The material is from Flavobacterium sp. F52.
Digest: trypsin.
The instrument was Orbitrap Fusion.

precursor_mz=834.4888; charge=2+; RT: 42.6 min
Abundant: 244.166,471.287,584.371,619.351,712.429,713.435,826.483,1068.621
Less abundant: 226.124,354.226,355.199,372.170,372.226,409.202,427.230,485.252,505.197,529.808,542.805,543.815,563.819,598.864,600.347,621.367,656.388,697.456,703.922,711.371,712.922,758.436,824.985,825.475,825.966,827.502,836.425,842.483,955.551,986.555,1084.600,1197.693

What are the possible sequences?
MLLNKLEELLVQPK (99%)

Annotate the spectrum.
244.166 is y2 | 355.199 is y3-NH3 | 372.226 is y3 | 471.287 is y4 | 542.805 is b9++ | 584.371 is y5 | 598.864 is y10++ | 600.347 is b5 | 697.456 is y6 | 703.922 is y12-NH3++ | 712.429 is y12++ | 712.922 is b12++ | 713.435 is b6 | 825.475 is precursor-H2O++ | 825.966 is precursor-NH3++ | 842.483 is b7 | 955.551 is y8 | 1068.621 is y9 | 1084.600 is b9 | 1197.693 is b10